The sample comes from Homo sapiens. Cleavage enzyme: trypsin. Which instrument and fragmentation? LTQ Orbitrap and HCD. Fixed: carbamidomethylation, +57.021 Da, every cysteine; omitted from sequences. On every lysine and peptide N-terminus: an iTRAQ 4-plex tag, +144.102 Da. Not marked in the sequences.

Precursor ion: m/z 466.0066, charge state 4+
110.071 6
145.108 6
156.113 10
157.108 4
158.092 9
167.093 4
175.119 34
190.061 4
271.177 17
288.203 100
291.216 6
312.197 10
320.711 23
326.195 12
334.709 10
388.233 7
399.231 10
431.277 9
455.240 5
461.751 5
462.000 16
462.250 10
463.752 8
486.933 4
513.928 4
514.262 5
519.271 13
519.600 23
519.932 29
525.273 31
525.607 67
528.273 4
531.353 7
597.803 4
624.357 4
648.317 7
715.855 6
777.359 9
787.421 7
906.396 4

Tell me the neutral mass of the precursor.
1859.997 Da, i.e. (m/z − 1.00728) × 4.

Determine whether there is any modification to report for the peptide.
Modifications to report: none.

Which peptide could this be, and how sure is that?
KNHEEEMKDLR
Assignment confidence: high, 99%

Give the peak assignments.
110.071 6 Imm-H
145.108 6 cleaved tag
156.113 10 ?
157.108 4 y1-H2O
158.092 9 y1-NH3
167.093 4 ?
175.119 34 y1
190.061 4 ?
271.177 17 y2-NH3
288.203 100 y2
291.216 6 ?
312.197 10 ?
320.711 23 ?
326.195 12 b3-NH3^2
334.709 10 b3^2
388.233 7 int. KD
399.231 10 b4^2
431.277 9 ?
455.240 5 b5-NH3^2
461.751 5 precursor-NH3^4
462.000 16 ?
462.250 10 ?
463.752 8 b5^2
486.933 4 b8^3
513.928 4 ?
514.262 5 ?
519.271 13 b6-H2O^2
519.600 23 ?
519.932 29 ?
525.273 31 b9^3
525.607 67 ?
528.273 4 b6^2
531.353 7 b2
597.803 4 ?
624.357 4 ?
648.317 7 int. EMKD
715.855 6 ?
777.359 9 ?
787.421 7 ?
906.396 4 ?